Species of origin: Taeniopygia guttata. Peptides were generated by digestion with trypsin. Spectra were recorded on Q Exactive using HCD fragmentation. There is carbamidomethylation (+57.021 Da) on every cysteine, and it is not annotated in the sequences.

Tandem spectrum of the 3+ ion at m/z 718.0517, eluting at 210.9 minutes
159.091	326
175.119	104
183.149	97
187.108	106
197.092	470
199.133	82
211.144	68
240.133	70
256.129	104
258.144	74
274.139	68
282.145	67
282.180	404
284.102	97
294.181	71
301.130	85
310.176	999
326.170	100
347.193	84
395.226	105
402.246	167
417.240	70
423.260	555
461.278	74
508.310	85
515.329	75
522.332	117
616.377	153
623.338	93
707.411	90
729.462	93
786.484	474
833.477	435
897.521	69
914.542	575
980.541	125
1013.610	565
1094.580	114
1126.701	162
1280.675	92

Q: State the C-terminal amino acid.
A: Lysine, i.e. K.

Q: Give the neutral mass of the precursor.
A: 2151.133 Da. Working: subtract the proton mass 1.00728 from the m/z, then multiply by 3.

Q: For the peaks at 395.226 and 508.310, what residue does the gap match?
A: The two peaks differ by 113.084; this matches leucine or isoleucine (L/I), residue mass 113.084.

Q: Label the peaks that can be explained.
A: 159.091: Imm-W | 256.129: b3-H2O | 274.139: b3 | 294.181: y2 | 326.170: PID internal | 395.226: y3 | 417.240: y7++ | 508.310: y4 | 623.338: y5 | 833.477: y7 | 980.541: y8 | 1094.580: y9 | 1280.675: y10

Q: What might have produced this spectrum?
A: SSVSPTTLVWNFPIDITFK
Confidence: near certain, 99%